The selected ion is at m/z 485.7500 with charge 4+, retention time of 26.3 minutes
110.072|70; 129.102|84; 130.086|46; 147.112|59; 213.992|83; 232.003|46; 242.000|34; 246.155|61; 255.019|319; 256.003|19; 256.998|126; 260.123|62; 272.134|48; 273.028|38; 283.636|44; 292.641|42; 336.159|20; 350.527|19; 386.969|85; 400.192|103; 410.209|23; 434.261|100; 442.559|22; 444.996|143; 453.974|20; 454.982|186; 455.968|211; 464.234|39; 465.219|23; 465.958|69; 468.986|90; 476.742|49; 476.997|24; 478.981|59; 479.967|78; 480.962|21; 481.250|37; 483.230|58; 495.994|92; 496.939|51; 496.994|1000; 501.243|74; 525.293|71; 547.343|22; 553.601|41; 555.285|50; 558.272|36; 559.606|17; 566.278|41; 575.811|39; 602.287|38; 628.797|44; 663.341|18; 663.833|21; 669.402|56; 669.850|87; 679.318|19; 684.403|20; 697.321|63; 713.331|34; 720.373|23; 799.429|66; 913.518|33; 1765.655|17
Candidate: RDQTTSTTHIN(deam)HISTVK, 0.99
Mods: deamidation on N11
Elemental formula: C80H134N26O30
Monoisotopic mass: 1938.9759 Da
Mass error: -2.6 ppm
Explained intensity: 27%
Backbone bonds with an ion: 11 of 16
Identified fragments:
110.07: immonium H
129.10: y1-H2O
130.09: y1-NH3
147.11: y1
272.13: b2
292.64: b5-H2O²⁺
336.16: b6-H2O²⁺
350.53: y9³⁺
400.19: b3
434.26: y4
465.22: b12³⁺
481.25: precursor-H2O⁴⁺
483.23: b4-H2O
501.24: b4
525.29: y9²⁺
547.34: y5
575.81: y10²⁺
602.29: b5
628.80: b11²⁺
669.85: y12²⁺
684.40: y6
697.32: b12²⁺
720.37: y13²⁺
799.43: y7

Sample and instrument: Biological source: Homo sapiens. Digestion protease: trypsin. The peptide ions were fragmented by HCD.